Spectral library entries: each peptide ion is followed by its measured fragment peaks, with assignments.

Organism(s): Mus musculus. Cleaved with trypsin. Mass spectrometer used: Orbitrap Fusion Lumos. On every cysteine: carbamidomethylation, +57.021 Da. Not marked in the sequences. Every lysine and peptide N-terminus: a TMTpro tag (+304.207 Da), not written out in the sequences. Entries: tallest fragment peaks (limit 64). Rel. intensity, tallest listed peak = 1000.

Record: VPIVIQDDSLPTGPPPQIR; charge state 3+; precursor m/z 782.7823
<peaks>
* 110.07;243
* 120.08;217
* 136.08;125
* 155.08;47 (internal-GP)
* 171.11;53
* 175.12;112 (y1)
* 181.59;52
* 211.14;41 (internal-PI)
* 217.08;46
* 226.12;77 (internal-PQ)
* 227.07;62
* 230.17;156
* 232.18;42
* 238.12;66
* 242.15;87 (internal-IQ)
* 244.09;79 (internal-QD)
* 251.17;46
* 288.20;44 (y2)
* 305.21;253 (cleaved tag)
* 310.21;53 (internal-PIV)
* 323.22;175
* 327.13;43
* 359.12;39 (internal-QDD)
* 376.29;125 (a1)
* 388.29;74
* 404.28;920 (b1)
* 410.13;63
* 418.30;66
* 420.24;136
* 428.14;49
* 451.32;389
* 501.34;50 (b2)
* 507.27;64
* 513.31;51 (y4)
* 564.40;153
* 586.42;75 (a3)
* 593.34;76 (y5-NH3)
* 610.37;124 (y5)
* 614.42;549 (b3)
* 635.44;124
* 707.42;288 (y6)
* 713.49;668 (b4)
* 734.40;235
* 734.51;117
* 747.41;42 (y7-NH3)
* 764.44;247 (y7)
* 770.45;57
* 826.57;206 (b5)
* 853.47;58
* 865.49;184 (y8)
* 881.47;366
* 918.51;60
* 944.53;40 (y9-H2O)
* 945.51;45 (y9-NH3)
* 956.52;84
* 962.54;1000 (y9)
* 962.62;43
* 980.54;81
* 981.54;124
* 1055.59;69
* 1079.51;46
* 1278.69;41
* 1463.80;83
* 1610.87;61
</peaks>
ID confidence: 0.99

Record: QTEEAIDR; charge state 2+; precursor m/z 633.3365
<peaks>
* 110.07;35
* 112.09;31 (R-NH3 immonium)
* 115.09;16
* 116.07;19
* 136.08;17
* 156.08;22
* 158.09;54 (y1-NH3)
* 159.08;19
* 169.10;19
* 175.12;432 (y1)
* 181.58;16
* 212.10;18
* 230.17;90
* 231.10;29
* 232.18;18
* 259.09;16
* 272.17;36
* 273.12;113 (y2-NH3)
* 284.12;20
* 290.15;26 (y2)
* 305.21;94 (cleaved tag)
* 321.21;22
* 335.10;57
* 339.05;17
* 348.26;27
* 360.14;21 (internal-TEE)
* 374.23;17
* 386.20;24 (y3-NH3)
* 388.29;21
* 403.23;19 (y3)
* 405.28;31 (a1)
* 431.18;35 (internal-TEEA)
* 433.27;92 (b1)
* 451.32;71
* 474.27;115 (y4)
* 534.32;32 (b2)
* 549.28;39
* 561.38;16
* 584.33;33
* 598.36;18
* 603.31;75 (y5)
* 605.39;18
* 648.40;18
* 663.36;62 (b3)
* 705.36;16
* 719.44;16
* 732.35;20 (y6)
* 764.41;22 (a4)
* 792.41;107 (b4)
* 816.49;28
* 833.40;47 (y7)
* 846.51;18
* 863.44;68 (b5)
* 936.43;20
* 1007.51;24
* 1010.52;84
* 1018.48;22
* 1036.50;37
* 1088.51;33
* 1092.52;193
* 1109.54;1000
* 1135.53;27
* 1138.54;16
* 1265.67;133 (p)
</peaks>
ID confidence: 0.99